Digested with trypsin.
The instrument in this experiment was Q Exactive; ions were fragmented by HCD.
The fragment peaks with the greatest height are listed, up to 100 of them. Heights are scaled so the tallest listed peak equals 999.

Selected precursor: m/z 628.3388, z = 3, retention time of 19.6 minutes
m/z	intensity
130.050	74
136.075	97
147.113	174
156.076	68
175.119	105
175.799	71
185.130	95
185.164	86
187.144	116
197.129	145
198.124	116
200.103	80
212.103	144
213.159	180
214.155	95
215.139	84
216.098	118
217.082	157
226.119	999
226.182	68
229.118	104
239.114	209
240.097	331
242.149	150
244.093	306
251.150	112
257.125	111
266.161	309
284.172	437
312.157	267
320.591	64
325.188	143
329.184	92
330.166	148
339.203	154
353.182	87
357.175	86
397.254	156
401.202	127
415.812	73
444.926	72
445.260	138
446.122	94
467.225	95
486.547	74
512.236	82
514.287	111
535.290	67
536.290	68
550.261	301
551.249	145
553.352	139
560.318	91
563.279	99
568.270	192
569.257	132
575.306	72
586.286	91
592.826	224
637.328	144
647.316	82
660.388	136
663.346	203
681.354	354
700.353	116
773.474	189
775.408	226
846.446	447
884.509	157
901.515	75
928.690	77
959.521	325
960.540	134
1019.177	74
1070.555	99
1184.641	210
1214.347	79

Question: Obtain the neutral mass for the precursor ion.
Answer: Neutral mass = 3 × (m/z − 1.00728) = 1881.995 Da.

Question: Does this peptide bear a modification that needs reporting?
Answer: No modification to report.

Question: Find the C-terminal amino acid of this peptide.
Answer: Lysine, K.

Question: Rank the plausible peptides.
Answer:
* QQIDTLPQIASQYLHK | 99%

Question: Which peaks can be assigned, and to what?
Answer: y1 147.113 | y2 284.172 | y3 397.254 | y4 560.318 | y6 775.408 | y7 846.446 | y10 1184.641 | y10^2 592.826 | b2 257.125 | b5 586.286 | y2-H2O 266.161 | y9-NH3 1070.555 | y9-H2O^2 535.290 | b2-H2O 239.114 | b2-NH3 240.097 | b3-NH3 353.182 | b4-H2O 467.225 | b5-H2O 568.270 | b5-NH3 569.257 | b6-H2O 681.354 | int IDT-H2O 312.157 | int IDT 330.166 | int LPQ 339.203 | int QID 357.175 | immonium Y 136.075

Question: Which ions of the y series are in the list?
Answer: y1, y2, y3, y4, y6, y7 and y10.

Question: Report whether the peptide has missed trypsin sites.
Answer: There are none.

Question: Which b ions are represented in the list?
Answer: b2 and b5.

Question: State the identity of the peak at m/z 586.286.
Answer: The ion observed at m/z 586.286 is b5. It represents the first 5 residues (QQIDT), charge 1+.